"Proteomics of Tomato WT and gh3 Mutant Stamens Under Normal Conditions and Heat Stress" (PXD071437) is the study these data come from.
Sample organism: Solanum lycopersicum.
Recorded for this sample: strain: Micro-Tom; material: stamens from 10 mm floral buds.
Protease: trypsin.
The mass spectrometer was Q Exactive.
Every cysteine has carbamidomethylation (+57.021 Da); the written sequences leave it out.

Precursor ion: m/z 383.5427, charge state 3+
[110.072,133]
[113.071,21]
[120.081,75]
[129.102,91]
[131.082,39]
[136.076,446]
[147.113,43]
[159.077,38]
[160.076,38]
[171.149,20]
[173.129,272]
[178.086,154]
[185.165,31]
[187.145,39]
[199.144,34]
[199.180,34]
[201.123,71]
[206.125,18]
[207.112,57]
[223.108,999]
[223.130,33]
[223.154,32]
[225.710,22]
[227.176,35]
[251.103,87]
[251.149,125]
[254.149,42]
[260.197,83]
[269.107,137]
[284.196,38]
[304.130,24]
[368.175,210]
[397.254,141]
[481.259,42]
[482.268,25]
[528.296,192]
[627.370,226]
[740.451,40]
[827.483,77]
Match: SYASIVMHLK, secure, 99%
Molecular formula: C52H85N13O14S
Error: +0.3 ppm
Share of listed intensity explained: 83%
Bond coverage: 8 of 9
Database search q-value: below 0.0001
Fragment matches:
a2: 223.108
imm Y: 136.076
internal SI-CO: 173.129
y5: 627.370
internal VMH: 368.175
y4: 528.296
y3: 397.254
internal MH: 269.107
imm H: 110.072
internal HL: 251.149
y1-H2O: 129.102
b2: 251.103
y2: 260.197
y7: 827.483
internal SI: 201.123
y1: 147.113
internal IVMH: 481.259
y6: 740.451
internal AS-CO: 131.082
internal AS: 159.077
internal HL-CO: 223.154
b3-H2O: 304.130